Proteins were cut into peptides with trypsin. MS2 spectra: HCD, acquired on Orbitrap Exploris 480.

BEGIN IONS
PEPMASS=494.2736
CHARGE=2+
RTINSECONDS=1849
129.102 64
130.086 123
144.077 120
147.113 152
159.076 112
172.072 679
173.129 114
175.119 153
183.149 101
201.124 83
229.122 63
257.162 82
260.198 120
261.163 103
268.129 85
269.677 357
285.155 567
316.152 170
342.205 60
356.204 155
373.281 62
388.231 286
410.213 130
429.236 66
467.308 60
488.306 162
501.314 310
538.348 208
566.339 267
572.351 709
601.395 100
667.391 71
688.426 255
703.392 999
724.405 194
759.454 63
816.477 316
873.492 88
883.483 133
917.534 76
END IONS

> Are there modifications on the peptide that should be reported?
No, none to report.

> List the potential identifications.
NGLMAIAAAR - 0.99

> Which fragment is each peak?
y7+ (703.392), y6+ (572.351), b2+ (172.072), b3+ (285.155), y8+ (816.477), y5+ (501.314), y4+ (388.231), y1+ (175.119), a2+ (144.077), y9+ (873.492), b3-NH3+ (268.129), a3+ (257.162)

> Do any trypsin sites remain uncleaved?
The peptide contains none.

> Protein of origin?
UDP-N-acetylmuramate--L-alanyl-gamma-D-glutamyl-meso-2,6-diaminoheptandioate ligase (mpl, P37773, Escherichia coli), residues 283 to 292.

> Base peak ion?
The signal at m/z 703.392 is annotated y7+: the last 7 residues (MAIAAAR), charge 1+.

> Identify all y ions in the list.
y1, y4, y5, y6, y7, y8 and y9.